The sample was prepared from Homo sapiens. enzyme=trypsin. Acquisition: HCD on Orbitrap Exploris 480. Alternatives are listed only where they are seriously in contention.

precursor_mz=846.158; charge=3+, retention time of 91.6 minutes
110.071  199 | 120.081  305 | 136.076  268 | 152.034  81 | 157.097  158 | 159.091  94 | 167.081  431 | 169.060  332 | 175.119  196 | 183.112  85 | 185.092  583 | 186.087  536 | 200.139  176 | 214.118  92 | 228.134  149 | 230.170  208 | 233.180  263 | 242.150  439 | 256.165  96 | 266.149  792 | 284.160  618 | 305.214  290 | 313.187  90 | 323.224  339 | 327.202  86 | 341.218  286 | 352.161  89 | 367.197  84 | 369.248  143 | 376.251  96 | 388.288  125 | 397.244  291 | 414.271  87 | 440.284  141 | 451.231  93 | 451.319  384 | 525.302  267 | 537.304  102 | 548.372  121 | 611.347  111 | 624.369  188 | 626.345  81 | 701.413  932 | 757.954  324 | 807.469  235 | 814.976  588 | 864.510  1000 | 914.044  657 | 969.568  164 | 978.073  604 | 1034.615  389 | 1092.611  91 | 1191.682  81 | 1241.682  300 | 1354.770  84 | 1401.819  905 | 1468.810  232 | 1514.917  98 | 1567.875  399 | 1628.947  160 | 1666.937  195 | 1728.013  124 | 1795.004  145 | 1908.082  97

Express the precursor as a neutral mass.
Mass (neutral) 2535.452 Da, computed as (m/z − 1.00728) × 3.

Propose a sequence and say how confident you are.
GQPSVLQVVNLPIVERPVC(cam)K(tmtpro), almost certain

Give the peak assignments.
864.510 = y12++; 701.413 = y9++; 1401.819 = y9; 266.149 = internal-PSV-H2O; 284.160 = internal-PSV; 978.073 = y14++; 814.976 = y11++; 185.092 = internal-PS; 186.087 = b2; 242.150 = internal-LQ; 167.081 = internal-PS-H2O; 1034.615 = y15++; 451.319 = y1; 169.060 = b2-NH3; 757.954 = y10++; 397.244 = internal-PSVL; 305.214 = tag ion; 341.218 = internal-VLQ; 525.302 = internal-PSVLQ; 807.469 = y4; 624.369 = internal-PSVLQV; 200.139 = internal-QV-CO; 969.568 = y14-NH3++; 1628.947 = y11; 157.097 = internal-PS-CO; 228.134 = internal-QV; 440.284 = internal-VLQV; 1728.013 = y12; 611.347 = y2; 451.231 = b5-H2O; 214.118 = internal-VN; 1092.611 = y6; 313.187 = internal-VVN; 352.161 = b4-H2O; 327.202 = internal-QVV; 1191.682 = y7

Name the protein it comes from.
Prothrombin (F2, P00734), residues 518 to 537.

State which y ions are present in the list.
y1, y2, y4, y6, y7, y9, y10, y11, y12, y14 and y15.

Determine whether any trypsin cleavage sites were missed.
No site was missed.